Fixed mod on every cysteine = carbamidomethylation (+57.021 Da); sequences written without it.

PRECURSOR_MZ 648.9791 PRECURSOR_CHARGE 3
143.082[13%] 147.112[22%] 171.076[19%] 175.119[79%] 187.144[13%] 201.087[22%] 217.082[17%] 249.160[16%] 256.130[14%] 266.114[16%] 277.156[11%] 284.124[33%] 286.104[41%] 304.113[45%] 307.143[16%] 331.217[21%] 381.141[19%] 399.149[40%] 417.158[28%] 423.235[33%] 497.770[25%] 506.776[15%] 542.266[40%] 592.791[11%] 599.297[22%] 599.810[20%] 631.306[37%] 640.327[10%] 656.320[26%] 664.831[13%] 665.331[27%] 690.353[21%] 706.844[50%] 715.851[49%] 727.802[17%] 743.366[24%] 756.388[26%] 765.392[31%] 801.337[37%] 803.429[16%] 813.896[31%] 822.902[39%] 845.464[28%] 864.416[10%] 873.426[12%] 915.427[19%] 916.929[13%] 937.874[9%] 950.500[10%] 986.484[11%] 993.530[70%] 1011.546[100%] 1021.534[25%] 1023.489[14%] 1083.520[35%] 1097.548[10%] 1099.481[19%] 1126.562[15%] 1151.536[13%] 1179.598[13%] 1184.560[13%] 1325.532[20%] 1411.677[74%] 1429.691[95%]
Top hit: [Acetyl]-ASTDVTMADAPSGRPDRR (99%)
Modified residues: acetylation on the N-terminus; Error: +1.8 ppm; Explained intensity: 55%; Bonds covered: 9 of 17; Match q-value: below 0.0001; Source protein: Nif-specific regulatory protein (SMACR_02343, A0A8S8ZTC2); Organism: Sordaria macrospora; Order taken from the database: A1-S2, T3-D4, A10-D16
Fragment matches: 175.119 y1, 201.087 b2, 217.082 TD internal, 256.130 APS internal, 284.124 b3-H2O, 286.104 STD-H2O internal, 304.113 STD internal, 331.217 y2, 399.149 b4-H2O, 417.158 b4, 497.770 y9-NH3 2+, 599.297 y11 2+, 656.320 y12-NH3 2+, 664.831 y12 2+, 706.844 y13-NH3 2+, 756.388 y14-NH3 2+, 801.337 b8-H2O, 813.896 y15-NH3 2+, 864.416 y16-NH3 2+, 993.530 y9-H2O, 1011.546 y9, 1126.562 y10, 1179.598 y11-H2O, 1411.677 y13-H2O, 1429.691 y13

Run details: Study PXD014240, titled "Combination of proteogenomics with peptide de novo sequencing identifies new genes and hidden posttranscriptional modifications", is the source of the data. Material from Sordaria macrospora was analysed. The proteins had been digested by trypsin.